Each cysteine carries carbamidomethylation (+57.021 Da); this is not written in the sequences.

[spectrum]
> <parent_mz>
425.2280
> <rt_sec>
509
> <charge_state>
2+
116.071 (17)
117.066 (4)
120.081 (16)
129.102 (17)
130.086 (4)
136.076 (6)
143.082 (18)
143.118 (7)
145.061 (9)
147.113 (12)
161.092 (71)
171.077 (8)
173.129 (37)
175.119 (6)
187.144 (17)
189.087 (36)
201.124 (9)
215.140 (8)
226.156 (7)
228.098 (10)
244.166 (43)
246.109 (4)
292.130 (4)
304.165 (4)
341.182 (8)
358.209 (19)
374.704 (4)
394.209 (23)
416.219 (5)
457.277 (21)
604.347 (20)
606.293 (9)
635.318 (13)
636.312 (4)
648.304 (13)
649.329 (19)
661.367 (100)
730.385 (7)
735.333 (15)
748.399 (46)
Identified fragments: 147.113 = y1 +K, 244.166 = y2 +P, 358.209 = y3 +N, 457.277 = y4 +V, 604.347 = y5 +F, 661.367 = y6 +G, 748.399 = y7 +S, 374.704 = y7²⁺, 189.087 = b2 +TS, 246.109 = b3 +G, 606.293 = b6 +FVN, 129.102 = y1-H2O, 130.086 = y1-NH3, 226.156 = y2-H2O, 341.182 = y3-NH3, 730.385 = y7-H2O, 171.077 = b2-H2O, 228.098 = b3-H2O, 161.092 = a2, 416.219 = prec-H2O²⁺, 117.066 = int SG-CO, 145.061 = int SG, 292.130 = int SGF, 304.165 = int GFV, 120.081 = imm(F)
Best candidate: TSGFVNPK
Assignment confidence: 99%
Mods: none | Chemical formula: C38H60N10O12 | Precursor mass error: +2.6 ppm | Matched intensity: 70% | Backbone bonds with an ion: 7 of 7 | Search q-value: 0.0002 | Residues whose order the peaks leave open: none

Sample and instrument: The sample was taken from Scophthalmus maximus. Conditions of this sample: material: liver lipid droplets; time: 48 hours post-injection; treatment: PBS injection (control). Peptides were produced with trypsin as the protease. These are HCD spectra acquired on Q Exactive HF.